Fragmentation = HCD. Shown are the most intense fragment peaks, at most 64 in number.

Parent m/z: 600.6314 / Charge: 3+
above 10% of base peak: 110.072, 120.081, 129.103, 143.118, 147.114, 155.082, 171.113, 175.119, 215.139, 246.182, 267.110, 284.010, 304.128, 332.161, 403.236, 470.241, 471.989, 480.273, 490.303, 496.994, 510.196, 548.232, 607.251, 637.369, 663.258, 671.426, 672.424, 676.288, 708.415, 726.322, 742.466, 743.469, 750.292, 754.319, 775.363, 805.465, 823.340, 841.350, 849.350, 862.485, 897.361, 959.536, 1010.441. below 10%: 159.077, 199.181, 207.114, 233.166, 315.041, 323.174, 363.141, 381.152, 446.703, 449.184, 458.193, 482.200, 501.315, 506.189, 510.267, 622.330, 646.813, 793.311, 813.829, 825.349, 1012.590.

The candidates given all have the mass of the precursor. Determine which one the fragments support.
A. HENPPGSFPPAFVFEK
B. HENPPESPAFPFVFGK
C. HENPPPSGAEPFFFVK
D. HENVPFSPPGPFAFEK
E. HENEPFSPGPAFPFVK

Choice E (HENEPFSPGPAFPFVK).

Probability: 99%
Peak annotations:
110.07	imm H
120.08	imm F
129.10	y1-H2O
147.11	y1
155.08	internal-PG
246.18	y2
267.11	b2
304.13	b5++
323.17	internal-PGPA
332.16	internal-PFS
363.14	b3-H2O
381.15	b3
403.24	y7++
470.24	internal-PGPAF
480.27	y9++
482.20	a4
490.30	y4
510.20	b4
607.25	b5
637.37	y5
708.42	y6
726.32	a6
754.32	b6
805.47	y7
823.34	b7-H2O
841.35	b7
862.49	y8
959.54	y9